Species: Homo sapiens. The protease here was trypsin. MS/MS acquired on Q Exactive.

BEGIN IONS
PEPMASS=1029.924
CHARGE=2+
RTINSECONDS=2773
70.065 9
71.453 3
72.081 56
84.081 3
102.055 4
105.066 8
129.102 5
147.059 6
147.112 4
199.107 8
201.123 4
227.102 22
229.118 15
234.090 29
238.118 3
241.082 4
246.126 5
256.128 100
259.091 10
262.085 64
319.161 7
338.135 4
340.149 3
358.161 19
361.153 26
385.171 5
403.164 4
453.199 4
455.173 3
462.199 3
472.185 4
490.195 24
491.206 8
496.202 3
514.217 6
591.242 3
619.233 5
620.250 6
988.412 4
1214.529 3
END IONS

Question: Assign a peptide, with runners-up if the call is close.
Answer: SC(pam)VEEPEPEPEAAEGDGDK
Match confidence: confident, 99%

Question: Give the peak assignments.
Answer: 262.09 -> b2 | 72.08 -> V immonium | 234.09 -> a2 | 361.15 -> b3 | 490.20 -> b4 | 227.10 -> int EP | 358.16 -> int VEE | 229.12 -> int VE | 259.09 -> int EE | 70.07 -> P immonium | 199.11 -> int EP-CO | 491.21 -> y5 | 319.16 -> y3 | 620.25 -> y6 | 129.10 -> y1-H2O | 619.23 -> b5 | 472.19 -> b4-H2O | 201.12 -> int VE-CO | 102.06 -> E immonium | 241.08 -> int EE-H2O | 453.20 -> int EPEP | 403.16 -> int C(pam)VE | 147.11 -> y1 | 988.41 -> y10 | 340.15 -> int VEE-H2O | 591.24 -> a5 | 462.20 -> a4 | 1214.53 -> y12 | 84.08 -> K-NH3 immonium

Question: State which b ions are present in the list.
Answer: b2, b3, b4 and b5.